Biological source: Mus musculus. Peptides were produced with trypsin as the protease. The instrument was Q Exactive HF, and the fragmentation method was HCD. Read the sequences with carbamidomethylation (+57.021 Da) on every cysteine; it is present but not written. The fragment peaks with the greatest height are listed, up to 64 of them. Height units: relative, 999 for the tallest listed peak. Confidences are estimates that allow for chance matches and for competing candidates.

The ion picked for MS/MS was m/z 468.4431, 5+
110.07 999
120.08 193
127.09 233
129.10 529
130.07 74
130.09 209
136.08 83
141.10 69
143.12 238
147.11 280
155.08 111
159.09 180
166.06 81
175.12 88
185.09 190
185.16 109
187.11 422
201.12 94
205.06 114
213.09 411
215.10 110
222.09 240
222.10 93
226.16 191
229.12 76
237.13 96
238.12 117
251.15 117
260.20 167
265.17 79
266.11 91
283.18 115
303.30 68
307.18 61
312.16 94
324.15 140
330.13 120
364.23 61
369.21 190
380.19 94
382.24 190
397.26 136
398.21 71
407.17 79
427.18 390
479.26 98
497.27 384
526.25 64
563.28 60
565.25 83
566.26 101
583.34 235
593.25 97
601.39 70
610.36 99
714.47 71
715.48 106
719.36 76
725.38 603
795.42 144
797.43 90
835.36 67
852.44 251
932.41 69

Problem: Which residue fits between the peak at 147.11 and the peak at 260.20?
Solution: The gap comes to 113.09. The residue that fits is leucine or isoleucine (L/I), residue mass 113.08.

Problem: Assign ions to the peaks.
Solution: 110.07 [H immonium], 127.09 [a2], 129.10 [y1-H2O], 130.09 [y1-NH3], 147.11 [y1], 155.08 [b2], 159.09 [W immonium], 185.09 [int PD-CO], 187.11 [int VD-CO], 201.12 [int DI-CO], 213.09 [int PD], 215.10 [int VD], 226.16 [int PK], 229.12 [int DI], 237.13 [int VH], 251.15 [int HL], 260.20 [y2], 265.17 [b3-H2O], 283.18 [b3], 312.16 [int DVP], 324.15 [int WH], 330.13 [int DVD], 364.23 [b4-H2O], 382.24 [b4], 397.26 [y3], 407.17 [int HGPD], 427.18 [int DVPD], 479.26 [b5-H2O], 497.27 [b5], 526.25 [int PDVDV], 583.34 [y4], 610.36 [b6], 725.38 [b7], 795.42 [y6], 852.44 [y7]

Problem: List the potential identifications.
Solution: GPKVDIDVPDVDVHGPDWHLK
Estimated confidence: 99%
Lower-ranked matches: none found

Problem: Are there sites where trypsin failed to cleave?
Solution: 1 (after K3).

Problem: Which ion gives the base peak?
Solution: m/z 110.07, ion H immonium, the immonium ion of histidine.

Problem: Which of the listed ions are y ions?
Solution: y1, y2, y3, y4, y6 and y7.